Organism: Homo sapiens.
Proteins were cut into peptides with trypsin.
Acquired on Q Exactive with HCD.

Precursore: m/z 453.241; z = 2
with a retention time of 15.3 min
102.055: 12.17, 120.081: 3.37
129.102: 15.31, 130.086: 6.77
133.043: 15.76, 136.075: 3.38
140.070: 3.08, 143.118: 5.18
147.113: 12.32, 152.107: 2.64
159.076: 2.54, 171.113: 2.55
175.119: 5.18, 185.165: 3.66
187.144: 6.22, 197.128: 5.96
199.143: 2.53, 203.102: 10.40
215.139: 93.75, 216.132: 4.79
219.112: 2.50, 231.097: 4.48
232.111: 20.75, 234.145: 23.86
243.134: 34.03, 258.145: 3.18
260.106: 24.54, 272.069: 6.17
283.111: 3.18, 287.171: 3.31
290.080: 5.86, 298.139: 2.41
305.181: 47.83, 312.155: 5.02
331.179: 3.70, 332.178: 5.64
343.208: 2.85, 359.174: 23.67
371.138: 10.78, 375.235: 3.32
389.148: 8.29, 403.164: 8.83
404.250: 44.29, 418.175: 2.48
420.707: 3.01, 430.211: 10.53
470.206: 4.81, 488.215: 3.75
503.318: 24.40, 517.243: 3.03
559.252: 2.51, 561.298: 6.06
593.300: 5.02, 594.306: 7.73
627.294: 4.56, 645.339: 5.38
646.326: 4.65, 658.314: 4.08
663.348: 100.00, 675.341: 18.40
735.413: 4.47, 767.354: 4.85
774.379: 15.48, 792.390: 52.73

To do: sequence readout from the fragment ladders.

Precursor record: m/z 453.241 | charge 2+ | neutral mass 904.467 Da.

We read the y series from the C-terminus, starting from water plus a proton (19.018):
y1 147.113: +128.095 = K
y2 234.145: +87.032 = S
y3 305.181: +71.036 = A
y4 404.250: +99.069 = V
y5 503.318: +99.068 = V
y6 663.348: +160.030 = C(+57.02)
y7 792.390: +129.042 = E
Remainder from the last y ion to MH+: 113.08 = L/I

The b series is read from the N-terminus and starts from a proton (1.007):
b2 243.134: +242.127 = a gap, perhaps E + L/I, or K + N
b3 403.164: +160.030 = C(+57.02)

The peptide matched here is LEC(cam)VVASK; its mass is calculated as 904.469 Da. The ladders do not distinguish L from I.

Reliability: 99%
Ion assignments: 147.113 y(1), 234.145 y(2), 305.181 y(3), 404.250 y(4), 503.318 y(5), 663.348 y(6), 332.178 y(6)++, 792.390 y(7), 243.134 b(2), 403.164 b(3), 129.102 y(1)-H2O, 130.086 y(1)-NH3, 216.132 y(2)-H2O, 287.171 y(3)-H2O, 645.339 y(6)-H2O, 646.326 y(6)-NH3, 774.379 y(7)-H2O, 215.139 a(2), 143.118 int(VA-CO), 159.076 int(AS), 171.113 int(VA), 199.143 int(VV), 232.111 int(C(cam)V-CO), 258.145 int(VAS), 260.106 int(C(cam)V), 272.069 int(EC(cam)-H2O), 290.080 int(EC(cam)), 359.174 int(C(cam)VV), 371.138 int(EC(cam)V-H2O), 389.148 int(EC(cam)V), 430.211 int(C(cam)VVA), 488.215 int(EC(cam)VV), 102.055 immonium E, 133.043 immonium C(cam)